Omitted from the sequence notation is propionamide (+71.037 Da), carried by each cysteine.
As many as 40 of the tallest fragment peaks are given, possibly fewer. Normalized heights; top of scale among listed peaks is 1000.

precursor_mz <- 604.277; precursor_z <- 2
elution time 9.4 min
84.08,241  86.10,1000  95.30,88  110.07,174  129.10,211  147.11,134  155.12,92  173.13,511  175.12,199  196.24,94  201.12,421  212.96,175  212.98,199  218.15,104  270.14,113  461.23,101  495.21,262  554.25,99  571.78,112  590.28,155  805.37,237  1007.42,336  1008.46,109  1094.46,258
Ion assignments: y1 +K = 147.11, y2 +A = 218.15, y4 +NE = 461.23, y5 +E = 590.28, y7 +TN = 805.37, y9 +SD = 1007.42, y10 +S = 1094.46, b2 +LS = 201.12, y1-H2O = 129.10, y9-H2O++ = 495.21, b3-H2O = 270.14, a2 = 173.13, imm. K-NH3 = 84.08, imm. L/I = 86.10
Suggested sequence: LSSDTNENEAK
Reliability: 99%
Could also be: none found
Molecular formula: C47H78N14O23
Calculated mass: 1206.5364 Da
Share of listed intensity explained: 75%
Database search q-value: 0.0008
Protein match: ribonucleoside-diphosphate reductase (RRM2B, A0AAA9RXC3)
Location: 18-28
Protein's organism: Bos taurus

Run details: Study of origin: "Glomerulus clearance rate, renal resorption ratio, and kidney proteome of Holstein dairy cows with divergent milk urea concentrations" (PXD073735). Material from Bos taurus was analysed. Conditions of this sample: strain: German Holstein; material: kidney cortex and medulla; medium: total mixed ration, 15% crude protein. Proteolysis: trypsin. Instrument for these spectra: Q Exactive HF.